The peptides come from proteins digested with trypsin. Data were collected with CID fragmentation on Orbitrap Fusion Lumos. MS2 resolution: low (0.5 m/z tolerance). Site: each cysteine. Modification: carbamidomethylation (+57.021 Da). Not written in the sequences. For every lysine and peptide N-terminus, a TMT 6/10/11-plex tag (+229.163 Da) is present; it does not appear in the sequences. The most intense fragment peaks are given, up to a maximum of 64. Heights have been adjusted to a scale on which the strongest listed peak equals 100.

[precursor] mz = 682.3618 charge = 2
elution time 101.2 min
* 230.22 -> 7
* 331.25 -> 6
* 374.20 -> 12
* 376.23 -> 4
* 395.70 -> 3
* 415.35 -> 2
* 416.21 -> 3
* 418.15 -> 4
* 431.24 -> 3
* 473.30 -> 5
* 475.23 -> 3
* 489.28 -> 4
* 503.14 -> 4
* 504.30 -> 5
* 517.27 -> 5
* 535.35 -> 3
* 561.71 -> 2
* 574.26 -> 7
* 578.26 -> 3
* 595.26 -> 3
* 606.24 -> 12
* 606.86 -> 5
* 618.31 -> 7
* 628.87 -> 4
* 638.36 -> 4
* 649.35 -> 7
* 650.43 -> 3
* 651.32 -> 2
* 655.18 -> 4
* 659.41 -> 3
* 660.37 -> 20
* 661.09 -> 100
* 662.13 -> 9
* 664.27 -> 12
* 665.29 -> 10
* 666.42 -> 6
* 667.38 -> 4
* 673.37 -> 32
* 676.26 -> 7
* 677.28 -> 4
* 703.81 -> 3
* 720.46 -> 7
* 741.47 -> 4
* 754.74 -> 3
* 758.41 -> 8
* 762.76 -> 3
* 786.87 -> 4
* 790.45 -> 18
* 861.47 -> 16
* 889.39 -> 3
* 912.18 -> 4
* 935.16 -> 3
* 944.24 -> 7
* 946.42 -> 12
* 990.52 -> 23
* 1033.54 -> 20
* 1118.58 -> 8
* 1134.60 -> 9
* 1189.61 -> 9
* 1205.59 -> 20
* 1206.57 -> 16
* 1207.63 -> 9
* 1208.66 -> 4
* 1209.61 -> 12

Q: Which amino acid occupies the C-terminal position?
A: It is arginine (R).

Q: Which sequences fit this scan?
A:
1. TSGMALAEQAR - confident

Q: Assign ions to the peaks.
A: 374.20: y3 | 503.14: y4 | 574.26: y5 | 758.41: y7 | 889.39: y8 | 946.42: y9 | 1033.54: y10 | 517.27: y10++ | 331.25: b1 | 418.15: b2 | 475.23: b3 | 606.24: b4 | 790.45: b6 | 861.47: b7 | 990.52: b8 | 1118.58: b9 | 1189.61: b10 | 741.47: y7-NH3 | 659.41: b5-H2O | 660.37: b5-NH3 | 578.26: a4 | 649.35: a5 | 673.37: prec-H2O++

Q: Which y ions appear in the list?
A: y3, y4, y5, y7, y8, y9 and y10.

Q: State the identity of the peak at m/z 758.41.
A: That's y7 at m/z 758.41, in other words the last 7 residues (ALAEQAR), charge 1+.